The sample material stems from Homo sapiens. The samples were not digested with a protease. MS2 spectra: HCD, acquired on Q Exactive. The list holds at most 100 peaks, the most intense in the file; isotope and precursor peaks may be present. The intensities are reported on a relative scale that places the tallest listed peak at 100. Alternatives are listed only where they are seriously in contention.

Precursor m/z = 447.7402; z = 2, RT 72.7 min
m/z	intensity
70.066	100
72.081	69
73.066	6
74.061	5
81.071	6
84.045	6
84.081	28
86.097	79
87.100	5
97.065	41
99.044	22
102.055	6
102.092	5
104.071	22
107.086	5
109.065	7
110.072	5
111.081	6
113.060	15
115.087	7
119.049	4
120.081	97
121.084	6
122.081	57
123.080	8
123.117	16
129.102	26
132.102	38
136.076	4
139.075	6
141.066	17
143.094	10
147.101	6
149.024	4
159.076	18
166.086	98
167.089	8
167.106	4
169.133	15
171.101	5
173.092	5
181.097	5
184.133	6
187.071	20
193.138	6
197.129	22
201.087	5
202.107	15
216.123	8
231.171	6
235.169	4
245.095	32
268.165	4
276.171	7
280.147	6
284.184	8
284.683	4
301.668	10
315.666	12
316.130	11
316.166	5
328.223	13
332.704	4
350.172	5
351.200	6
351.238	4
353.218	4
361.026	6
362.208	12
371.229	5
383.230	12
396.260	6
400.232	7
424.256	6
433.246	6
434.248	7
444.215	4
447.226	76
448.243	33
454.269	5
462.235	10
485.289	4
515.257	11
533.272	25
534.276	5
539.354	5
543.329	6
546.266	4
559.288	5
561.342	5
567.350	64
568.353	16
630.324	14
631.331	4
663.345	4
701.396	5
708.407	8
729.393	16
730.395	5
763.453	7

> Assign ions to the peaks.
70.07  imm(P)
72.08  imm(V)
84.08  imm(K-NH3)
120.08  imm(F)
121.08  imm(F) M+1
159.08  a2
166.09  y1
167.09  y1 M+1
187.07  b2
268.17  internal-APV
315.67  b6²⁺
316.13  b3-H2O
316.17  b6²⁺ M+1
362.21  y3
396.26  internal-KAPV
433.25  y4
462.24  b4
515.26  b5-H2O
533.27  b5
534.28  b5 M+1
561.34  y5
630.32  b6
631.33  b6 M+1
701.40  a7
708.41  y6
729.39  b7
730.40  b7 M+1

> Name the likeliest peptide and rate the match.
ADFKAPVF (confidence 0.99)

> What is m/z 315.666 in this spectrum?
The identity of the m/z 315.666 peak is b6²⁺: the first 6 residues (ADFKAP), charge 2+.

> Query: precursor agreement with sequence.
Error +1.3 ppm vs. calculated m/z 447.7396.

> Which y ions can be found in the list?
y1, y3, y4, y5 and y6.

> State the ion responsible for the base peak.
Identity of m/z 70.066: imm(P) - the immonium ion of proline.